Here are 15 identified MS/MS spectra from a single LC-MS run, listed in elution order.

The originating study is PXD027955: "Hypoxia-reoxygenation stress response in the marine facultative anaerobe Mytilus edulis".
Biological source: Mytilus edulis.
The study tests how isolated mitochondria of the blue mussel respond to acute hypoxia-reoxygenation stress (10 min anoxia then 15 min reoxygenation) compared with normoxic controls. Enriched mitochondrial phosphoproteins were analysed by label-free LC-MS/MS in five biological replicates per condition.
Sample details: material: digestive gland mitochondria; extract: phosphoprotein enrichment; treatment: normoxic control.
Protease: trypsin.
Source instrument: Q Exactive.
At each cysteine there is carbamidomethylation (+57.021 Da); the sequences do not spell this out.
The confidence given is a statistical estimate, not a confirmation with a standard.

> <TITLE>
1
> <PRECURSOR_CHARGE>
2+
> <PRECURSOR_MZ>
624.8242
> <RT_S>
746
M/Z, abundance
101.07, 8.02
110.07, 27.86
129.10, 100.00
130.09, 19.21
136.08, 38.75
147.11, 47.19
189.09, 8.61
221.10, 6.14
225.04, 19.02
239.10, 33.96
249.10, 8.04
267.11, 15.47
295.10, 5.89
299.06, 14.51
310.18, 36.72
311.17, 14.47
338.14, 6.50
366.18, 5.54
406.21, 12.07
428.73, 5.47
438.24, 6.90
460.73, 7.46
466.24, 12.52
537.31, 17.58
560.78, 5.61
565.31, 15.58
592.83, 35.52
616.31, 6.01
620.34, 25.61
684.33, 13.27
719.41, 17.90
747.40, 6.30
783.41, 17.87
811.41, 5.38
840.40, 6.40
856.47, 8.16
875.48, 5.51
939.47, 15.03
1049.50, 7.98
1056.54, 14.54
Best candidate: KAEHVM[Oxidation]VQYK (confident)
Modified residues: oxidation on M6 | Precursor mass error: +0.5 ppm | Matched intensity: 84% | Cleavages seen: 9 of 9 | From protein: UspA domain-containing protein (MEDL_40570, A0A8S3TEA9)
What each peak is: 101.07 immonium Q; 110.07 immonium H; 129.10 y1-H2O; 130.09 y1-NH3; 136.08 immonium Y; 147.11 y1; 249.10 internal EH-H2O; 267.11 internal EH; 310.18 y2; 311.17 b3-H2O; 338.14 internal AEH; 366.18 internal EHV; 406.21 b7++; 438.24 y3; 460.73 y7++; 466.24 b4; 537.31 y4; 560.78 y9++; 565.31 b5; 592.83 p-CH4SO++; 616.31 p-NH3++; 620.34 y5-CH4SO; 684.33 y5; 719.41 y6-CH4SO; 783.41 y6; 811.41 b7; 856.47 y7-CH4SO; 875.48 b8-CH4SO; 939.47 b8; 1049.50 y8; 1056.54 y9-CH4SO

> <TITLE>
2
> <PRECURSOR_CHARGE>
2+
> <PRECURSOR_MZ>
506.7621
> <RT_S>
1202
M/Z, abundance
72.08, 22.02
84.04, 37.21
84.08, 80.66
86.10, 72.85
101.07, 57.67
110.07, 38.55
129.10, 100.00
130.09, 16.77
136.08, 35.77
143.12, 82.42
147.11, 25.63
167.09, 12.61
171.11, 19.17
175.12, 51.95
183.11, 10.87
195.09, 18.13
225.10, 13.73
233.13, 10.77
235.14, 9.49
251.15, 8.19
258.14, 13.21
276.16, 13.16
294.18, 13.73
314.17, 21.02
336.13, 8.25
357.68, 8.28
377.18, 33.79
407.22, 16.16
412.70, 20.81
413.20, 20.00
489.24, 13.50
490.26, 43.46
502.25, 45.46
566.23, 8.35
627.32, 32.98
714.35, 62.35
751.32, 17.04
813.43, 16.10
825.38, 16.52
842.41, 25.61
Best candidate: GLQSHISDR (confident)
Modified residues: none | Precursor mass error: -0.1 ppm | Matched intensity: 57% | Cleavages seen: 6 of 8
What each peak is: 84.04 immonium Q-NH3; 86.10 immonium L/I; 101.07 immonium Q; 110.07 immonium H; 143.12 a2; 171.11 b2; 175.12 y1; 225.10 internal SH; 251.15 internal HI; 314.17 y5++; 357.68 y6++; 377.18 y3; 412.70 y7-H2O++; 413.20 y7-NH3++; 490.26 y4; 627.32 y5; 714.35 y6; 825.38 y7-NH3; 842.41 y7

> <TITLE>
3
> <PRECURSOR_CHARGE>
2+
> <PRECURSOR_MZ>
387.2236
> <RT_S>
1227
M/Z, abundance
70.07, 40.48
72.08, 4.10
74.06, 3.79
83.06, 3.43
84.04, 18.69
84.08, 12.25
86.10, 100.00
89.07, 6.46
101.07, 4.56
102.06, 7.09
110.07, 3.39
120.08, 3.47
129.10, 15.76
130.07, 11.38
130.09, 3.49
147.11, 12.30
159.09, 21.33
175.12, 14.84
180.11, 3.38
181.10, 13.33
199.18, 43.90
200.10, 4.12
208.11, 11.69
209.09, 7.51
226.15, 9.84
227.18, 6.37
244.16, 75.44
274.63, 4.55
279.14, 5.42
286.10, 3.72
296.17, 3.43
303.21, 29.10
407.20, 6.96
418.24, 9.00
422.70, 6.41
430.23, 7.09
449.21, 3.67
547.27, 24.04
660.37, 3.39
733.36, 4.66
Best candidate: LITSDPK (probable)
Modified residues: none | Precursor mass error: -0.5 ppm | Matched intensity: 61% | Cleavages seen: 4 of 6
What each peak is: 70.07 immonium P; 74.06 immonium T; 84.08 immonium K-NH3; 86.10 immonium L/I; 129.10 y1-H2O; 130.09 y1-NH3; 147.11 y1; 199.18 a2; 226.15 y2-H2O; 227.18 b2; 244.16 y2; 547.27 y5; 660.37 y6

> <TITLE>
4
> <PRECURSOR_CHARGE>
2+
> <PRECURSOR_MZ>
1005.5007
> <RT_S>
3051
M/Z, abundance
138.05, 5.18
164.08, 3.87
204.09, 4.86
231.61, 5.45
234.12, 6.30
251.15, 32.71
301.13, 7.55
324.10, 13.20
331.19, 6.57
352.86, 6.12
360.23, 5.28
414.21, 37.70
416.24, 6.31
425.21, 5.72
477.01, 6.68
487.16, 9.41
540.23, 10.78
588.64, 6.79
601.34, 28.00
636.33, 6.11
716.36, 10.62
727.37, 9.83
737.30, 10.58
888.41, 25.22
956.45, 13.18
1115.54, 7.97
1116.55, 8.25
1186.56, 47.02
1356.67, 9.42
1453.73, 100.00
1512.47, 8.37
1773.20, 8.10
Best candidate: LTNNNPGIANLGDDNRPSK (probable)
Modified residues: none | Precursor mass error: -2.9 ppm | Matched intensity: 57% | Cleavages seen: 8 of 18
What each peak is: 331.19 y3; 425.21 b4-H2O; 540.23 b5-NH3; 601.34 y5; 716.36 y6; 727.37 y14++; 888.41 y8; 1115.54 y10; 1116.55 y10 isotope; 1186.56 y11; 1356.67 y13; 1453.73 y14

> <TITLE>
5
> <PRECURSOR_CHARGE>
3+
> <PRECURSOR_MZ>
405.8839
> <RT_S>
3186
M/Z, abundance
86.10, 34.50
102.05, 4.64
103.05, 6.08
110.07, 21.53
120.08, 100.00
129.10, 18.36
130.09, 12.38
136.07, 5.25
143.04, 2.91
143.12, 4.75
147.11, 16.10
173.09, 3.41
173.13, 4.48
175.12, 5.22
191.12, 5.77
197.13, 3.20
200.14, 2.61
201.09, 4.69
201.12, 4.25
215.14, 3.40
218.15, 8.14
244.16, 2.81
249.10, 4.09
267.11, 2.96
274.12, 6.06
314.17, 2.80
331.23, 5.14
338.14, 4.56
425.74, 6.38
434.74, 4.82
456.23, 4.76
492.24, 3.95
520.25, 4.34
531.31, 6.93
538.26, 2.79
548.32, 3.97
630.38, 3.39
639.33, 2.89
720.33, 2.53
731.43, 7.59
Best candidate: FAEHTVAELAK (confident)
Modified residues: none | Precursor mass error: +0.3 ppm | Matched intensity: 80% | Cleavages seen: 7 of 10 | From protein: Haloacid dehalogenase-like hydrolase domain-containing 5 (MEDL_65606, A0A8S3VKH6)
What each peak is: 86.10 immonium L/I; 102.05 immonium E; 110.07 immonium H; 120.08 immonium F; 129.10 y1-H2O; 130.09 y1-NH3; 147.11 y1; 173.09 internal AE-CO; 191.12 a2; 200.14 y2-H2O; 201.09 internal AE; 201.12 y2-NH3; 218.15 y2; 249.10 internal EH-H2O; 267.11 internal EH; 314.17 internal AEL; 331.23 y3; 338.14 internal AEH; 425.74 y8-H2O++; 434.74 y8++; 531.31 y5; 630.38 y6; 731.43 y7

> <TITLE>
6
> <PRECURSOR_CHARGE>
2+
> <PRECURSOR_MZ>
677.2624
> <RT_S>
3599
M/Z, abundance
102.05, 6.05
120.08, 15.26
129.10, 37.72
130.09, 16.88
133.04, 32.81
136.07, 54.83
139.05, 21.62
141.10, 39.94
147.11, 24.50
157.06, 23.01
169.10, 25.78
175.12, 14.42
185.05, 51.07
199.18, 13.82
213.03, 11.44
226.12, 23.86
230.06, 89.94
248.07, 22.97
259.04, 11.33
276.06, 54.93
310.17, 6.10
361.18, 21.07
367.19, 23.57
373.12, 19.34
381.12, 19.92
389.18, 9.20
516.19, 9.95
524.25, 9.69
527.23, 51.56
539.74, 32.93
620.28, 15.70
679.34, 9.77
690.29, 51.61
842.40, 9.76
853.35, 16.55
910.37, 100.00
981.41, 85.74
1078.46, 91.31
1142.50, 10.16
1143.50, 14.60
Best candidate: CDPAGYYCGYK (confident)
Modified residues: only the fixed ones | Precursor mass error: -4.7 ppm | Matched intensity: 70% | Cleavages seen: 9 of 10 | From protein: Proteasome subunit alpha type (MEDL_52986, A0A8S3UDH9)
What each peak is: 129.10 y1-H2O; 130.09 y1-NH3; 133.04 a1; 136.07 immonium Y; 141.10 internal PA-CO; 147.11 y1; 169.10 internal PA; 226.12 internal PAG; 248.07 a2; 276.06 b2; 310.17 y2; 367.19 y3; 373.12 b3; 381.12 internal YCG; 389.18 internal PAGY; 527.23 y4; 539.74 y9++; 690.29 y5; 853.35 y6; 910.37 y7; 981.41 y8; 1078.46 y9

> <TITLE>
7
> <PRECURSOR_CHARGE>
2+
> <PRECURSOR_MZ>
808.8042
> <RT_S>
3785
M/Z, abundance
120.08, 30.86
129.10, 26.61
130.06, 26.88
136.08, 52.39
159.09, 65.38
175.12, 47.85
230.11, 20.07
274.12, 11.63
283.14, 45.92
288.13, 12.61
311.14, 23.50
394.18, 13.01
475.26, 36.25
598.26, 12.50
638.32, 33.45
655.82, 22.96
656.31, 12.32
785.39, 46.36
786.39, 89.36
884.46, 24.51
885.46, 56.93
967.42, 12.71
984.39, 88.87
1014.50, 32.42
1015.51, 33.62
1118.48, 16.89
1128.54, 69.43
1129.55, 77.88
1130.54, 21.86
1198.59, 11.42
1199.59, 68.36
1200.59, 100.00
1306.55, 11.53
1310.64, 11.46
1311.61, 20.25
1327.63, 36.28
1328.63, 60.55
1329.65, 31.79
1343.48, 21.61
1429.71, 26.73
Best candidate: LCEDDPCEGFSCK (probable)
Modified residues: only the fixed ones | Precursor mass error: -0.9 ppm | Matched intensity: 14% | Cleavages seen: 4 of 12
What each peak is: 120.08 immonium F; 129.10 y1-H2O; 274.12 b2; 394.18 y3; 598.26 y5; 984.39 y8; 1343.48 y11

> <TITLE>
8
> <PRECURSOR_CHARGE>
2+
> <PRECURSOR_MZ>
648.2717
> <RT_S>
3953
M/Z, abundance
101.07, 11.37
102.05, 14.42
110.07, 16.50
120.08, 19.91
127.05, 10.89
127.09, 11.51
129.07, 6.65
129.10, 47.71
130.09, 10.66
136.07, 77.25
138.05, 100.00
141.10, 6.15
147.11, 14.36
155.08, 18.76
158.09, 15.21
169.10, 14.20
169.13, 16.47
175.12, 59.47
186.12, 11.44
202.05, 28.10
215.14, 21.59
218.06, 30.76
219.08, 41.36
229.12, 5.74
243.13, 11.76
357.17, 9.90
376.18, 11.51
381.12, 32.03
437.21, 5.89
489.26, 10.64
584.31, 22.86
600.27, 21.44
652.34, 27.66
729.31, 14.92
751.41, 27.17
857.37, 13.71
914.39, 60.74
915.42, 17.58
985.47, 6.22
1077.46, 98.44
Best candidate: AM[Oxidation]YGQEYFDR (confident)
Modified residues: oxidation on M2 | Precursor mass error: +0.0 ppm | Matched intensity: 47% | Cleavages seen: 7 of 9 | From protein: PCME (MEDL_7284, A0A8S3QC97)
What each peak is: 101.07 immonium Q; 102.05 immonium E; 120.08 immonium F; 136.07 immonium Y; 155.08 b2-CH4SO; 158.09 y1-NH3; 175.12 y1; 219.08 b2; 437.21 y3; 600.27 y4; 729.31 y5; 857.37 y6; 914.39 y7; 1077.46 y8

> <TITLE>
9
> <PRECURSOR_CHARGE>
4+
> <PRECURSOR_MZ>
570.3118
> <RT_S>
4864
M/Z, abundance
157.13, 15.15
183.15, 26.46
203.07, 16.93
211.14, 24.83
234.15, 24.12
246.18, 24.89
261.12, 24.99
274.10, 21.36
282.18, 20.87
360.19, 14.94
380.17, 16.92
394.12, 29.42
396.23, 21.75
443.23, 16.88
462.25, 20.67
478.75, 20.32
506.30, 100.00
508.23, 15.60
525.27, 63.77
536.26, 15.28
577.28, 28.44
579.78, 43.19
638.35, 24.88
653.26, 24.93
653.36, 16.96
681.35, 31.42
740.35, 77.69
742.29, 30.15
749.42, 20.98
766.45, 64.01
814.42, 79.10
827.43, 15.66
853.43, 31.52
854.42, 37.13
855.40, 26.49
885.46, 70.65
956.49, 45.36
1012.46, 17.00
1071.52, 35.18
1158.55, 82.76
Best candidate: IKPLANEIAAVSDAAGNHPYVK (probable)
Modified residues: none | Precursor mass error: +2.8 ppm | Matched intensity: 67% | Cleavages seen: 8 of 21 | From protein: MICOS complex subunit MIC60 (MEDL_49631, A0A8S3TUH2)
What each peak is: 183.15 internal PL-CO; 203.07 internal SD; 211.14 internal PL; 246.18 y2; 261.12 internal PY; 274.10 internal SDA; 282.18 internal PLA; 360.19 internal PYV; 380.17 internal AGNH; 396.23 internal PLAN; 443.23 y8++; 478.75 y9++; 506.30 y4; 525.27 internal PLANE; 536.26 y10++; 579.78 y11++; 638.35 internal PLANEI; 749.42 b7-NH3; 766.45 b7; 814.42 y7; 885.46 y8; 956.49 y9; 1071.52 y10; 1158.55 y11
Further peaks fit a co-eluting peptide: DNGM[Oxidation]HAVIIYDDLSK, 3+, precursor 569.61. Ions: 234.15 y2; 462.25 y4; 577.28 y5; 740.35 y6; 853.43 y7

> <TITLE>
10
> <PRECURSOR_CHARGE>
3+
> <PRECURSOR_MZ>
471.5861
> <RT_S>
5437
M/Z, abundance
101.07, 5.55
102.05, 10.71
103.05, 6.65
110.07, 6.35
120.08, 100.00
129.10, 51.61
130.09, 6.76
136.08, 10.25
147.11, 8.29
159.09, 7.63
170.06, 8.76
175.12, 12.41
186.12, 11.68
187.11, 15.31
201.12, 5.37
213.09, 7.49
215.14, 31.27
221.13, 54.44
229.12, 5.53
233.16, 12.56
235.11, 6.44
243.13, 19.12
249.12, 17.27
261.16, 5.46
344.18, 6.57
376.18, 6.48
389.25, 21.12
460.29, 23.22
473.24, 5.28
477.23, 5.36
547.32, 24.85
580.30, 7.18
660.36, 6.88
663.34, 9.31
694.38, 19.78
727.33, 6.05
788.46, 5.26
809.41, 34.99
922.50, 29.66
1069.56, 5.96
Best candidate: LETFLDFSAGGKK (confident)
Modified residues: none | Precursor mass error: +1.2 ppm | Matched intensity: 82% | Cleavages seen: 9 of 12 | From protein: Uncharacterized protein (MEDL_53270, A0A8S3UF80)
What each peak is: 102.05 immonium E; 120.08 immonium F; 129.10 y1-H2O; 130.09 y1-NH3; 147.11 y1; 186.12 internal GK; 201.12 internal LD-CO; 215.14 a2; 221.13 internal TF-CO; 229.12 internal LD; 233.16 internal FL-CO; 235.11 internal FS; 243.13 b2; 249.12 internal TF; 261.16 internal FL; 344.18 b3; 376.18 internal FLD; 389.25 y4; 460.29 y5; 473.24 b4-H2O; 477.23 internal TFLD; 547.32 y6; 694.38 y7; 809.41 y8; 922.50 y9; 1069.56 y10

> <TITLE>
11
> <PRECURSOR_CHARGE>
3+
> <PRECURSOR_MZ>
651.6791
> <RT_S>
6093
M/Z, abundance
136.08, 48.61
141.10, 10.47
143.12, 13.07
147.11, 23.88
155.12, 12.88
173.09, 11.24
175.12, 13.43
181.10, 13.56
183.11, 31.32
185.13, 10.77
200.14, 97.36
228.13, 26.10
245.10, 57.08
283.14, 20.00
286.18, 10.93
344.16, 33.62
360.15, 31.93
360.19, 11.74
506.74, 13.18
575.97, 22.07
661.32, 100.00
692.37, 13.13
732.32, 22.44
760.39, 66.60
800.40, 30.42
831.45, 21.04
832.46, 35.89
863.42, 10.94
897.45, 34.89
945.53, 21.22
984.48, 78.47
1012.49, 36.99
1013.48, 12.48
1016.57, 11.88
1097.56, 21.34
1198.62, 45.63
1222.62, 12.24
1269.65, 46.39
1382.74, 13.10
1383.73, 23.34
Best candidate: NLPM[Oxidation]VLATISHVGTEAQR (confident)
Modified residues: oxidation on M4 | Precursor mass error: +0.3 ppm | Matched intensity: 60% | Cleavages seen: 10 of 17 | From protein: Transgelin (MEDL_50287, A0A8S3UAI8)
What each peak is: 173.09 internal AT; 175.12 y1; 185.13 internal LA; 200.14 a2; 228.13 b2; 245.10 internal PM[Oxidation]; 286.18 internal LAT; 344.16 internal PM[Oxidation]V; 360.19 internal M[Oxidation]VL; 575.97 y16+++; 661.32 y6; 760.39 y7; 897.45 y8; 984.48 y9; 1097.56 y10; 1198.62 y11; 1269.65 y12; 1382.74 y13

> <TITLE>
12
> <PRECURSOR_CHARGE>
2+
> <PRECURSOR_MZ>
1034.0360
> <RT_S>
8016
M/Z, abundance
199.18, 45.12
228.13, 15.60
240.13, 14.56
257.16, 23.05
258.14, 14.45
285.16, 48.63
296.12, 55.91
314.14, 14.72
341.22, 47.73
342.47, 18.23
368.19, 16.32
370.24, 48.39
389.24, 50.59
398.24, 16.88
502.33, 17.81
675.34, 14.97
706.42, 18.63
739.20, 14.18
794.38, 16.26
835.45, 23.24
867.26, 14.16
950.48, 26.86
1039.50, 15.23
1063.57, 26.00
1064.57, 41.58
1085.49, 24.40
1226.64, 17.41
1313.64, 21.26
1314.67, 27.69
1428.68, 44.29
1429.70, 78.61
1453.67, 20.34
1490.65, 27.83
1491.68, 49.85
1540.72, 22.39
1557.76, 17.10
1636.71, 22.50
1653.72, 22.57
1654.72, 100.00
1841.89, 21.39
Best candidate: ILGGGLQDSYLDEGFLLEK (confident)
Modified residues: none | Precursor mass error: +0.1 ppm | Matched intensity: 41% | Cleavages seen: 11 of 18 | From protein: T-complex protein 1 subunit beta (MEDL_12090, A0A8S3QKL6)
What each peak is: 199.18 a2; 228.13 internal LGG; 258.14 y2-H2O; 285.16 internal LGGG; 341.22 b4; 370.24 a5; 389.24 y3; 398.24 b5; 502.33 y4; 706.42 y6; 835.45 y7; 950.48 y8; 1063.57 y9; 1226.64 y10; 1313.64 y11; 1428.68 y12

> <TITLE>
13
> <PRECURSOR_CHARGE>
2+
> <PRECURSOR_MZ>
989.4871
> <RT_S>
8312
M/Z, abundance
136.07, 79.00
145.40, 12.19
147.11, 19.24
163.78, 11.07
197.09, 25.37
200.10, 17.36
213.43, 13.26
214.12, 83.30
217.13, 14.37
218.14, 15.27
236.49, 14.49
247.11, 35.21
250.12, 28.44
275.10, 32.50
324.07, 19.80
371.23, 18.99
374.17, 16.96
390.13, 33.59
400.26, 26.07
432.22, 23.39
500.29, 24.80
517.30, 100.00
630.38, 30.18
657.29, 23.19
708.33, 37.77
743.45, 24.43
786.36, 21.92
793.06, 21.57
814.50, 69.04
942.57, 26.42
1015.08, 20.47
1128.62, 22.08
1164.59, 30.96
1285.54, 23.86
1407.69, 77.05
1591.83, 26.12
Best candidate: VNYDDENWQALIEQLK (probable)
Modified residues: none | Precursor mass error: +5.9 ppm | Matched intensity: 40% | Cleavages seen: 6 of 15
What each peak is: 136.07 immonium Y; 147.11 y1; 197.09 b2-NH3; 214.12 b2; 371.23 y3-NH3; 517.30 y4; 630.38 y5; 814.50 y7; 942.57 y8

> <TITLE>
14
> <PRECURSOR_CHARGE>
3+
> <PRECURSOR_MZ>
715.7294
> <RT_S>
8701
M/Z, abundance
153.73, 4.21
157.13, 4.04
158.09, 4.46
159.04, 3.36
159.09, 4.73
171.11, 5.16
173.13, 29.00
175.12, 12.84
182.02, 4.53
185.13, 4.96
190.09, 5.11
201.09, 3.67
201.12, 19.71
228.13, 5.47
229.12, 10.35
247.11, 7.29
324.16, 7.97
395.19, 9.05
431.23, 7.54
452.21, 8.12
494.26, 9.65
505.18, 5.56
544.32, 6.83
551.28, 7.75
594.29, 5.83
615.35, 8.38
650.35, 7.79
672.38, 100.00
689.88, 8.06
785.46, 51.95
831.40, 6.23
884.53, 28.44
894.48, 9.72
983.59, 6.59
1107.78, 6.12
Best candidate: TVYTFVGPPEAVVLGALNAAR (probable)
Modified residues: none | Precursor mass error: +1.6 ppm | Matched intensity: 75% | Cleavages seen: 9 of 20 | From protein: Formimidoyltransferase-cyclodeaminase (MEDL_62686, A0A8S3UY74)
What each peak is: 157.13 internal AL-CO; 158.09 y1-NH3; 171.11 internal AV; 173.13 a2; 175.12 y1; 185.13 internal AL; 201.09 internal EA; 201.12 b2; 228.13 internal LN; 324.16 internal PPE; 431.23 y4; 494.26 internal PPEAV; 544.32 y5; 594.29 b5-H2O; 615.35 y6; 672.38 y7; 785.46 y8; 884.53 y9; 983.59 y10

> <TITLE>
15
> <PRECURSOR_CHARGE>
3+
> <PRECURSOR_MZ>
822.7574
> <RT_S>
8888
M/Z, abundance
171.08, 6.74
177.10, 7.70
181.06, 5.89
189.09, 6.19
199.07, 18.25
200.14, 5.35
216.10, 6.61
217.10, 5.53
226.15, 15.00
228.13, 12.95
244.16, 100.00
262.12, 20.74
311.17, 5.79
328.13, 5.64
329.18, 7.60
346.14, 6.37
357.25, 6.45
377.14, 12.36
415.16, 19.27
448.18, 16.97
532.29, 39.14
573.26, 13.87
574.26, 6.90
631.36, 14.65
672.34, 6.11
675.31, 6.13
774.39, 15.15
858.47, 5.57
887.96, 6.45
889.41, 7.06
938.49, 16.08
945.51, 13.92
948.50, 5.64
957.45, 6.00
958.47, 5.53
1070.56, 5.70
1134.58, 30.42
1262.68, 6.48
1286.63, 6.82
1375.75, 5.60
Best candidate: ESFNLTNLGDLKWDELFSIPK (probable)
Modified residues: none | Precursor mass error: +1.0 ppm | Matched intensity: 55% | Cleavages seen: 7 of 20 | From protein: phosphoenolpyruvate carboxykinase (GTP) (MEDL_62370, A0A8S3UYT5)
What each peak is: 189.09 a2; 199.07 b2-H2O; 200.14 internal NL-CO; 216.10 internal TN; 226.15 y2-H2O; 228.13 internal NL; 244.16 y2; 262.12 internal FN; 329.18 internal NLT; 346.14 b3-H2O; 357.25 y3; 573.26 b5-H2O; 887.96 y15++; 938.49 y16++; 948.50 y8; 1134.58 y9; 1375.75 y11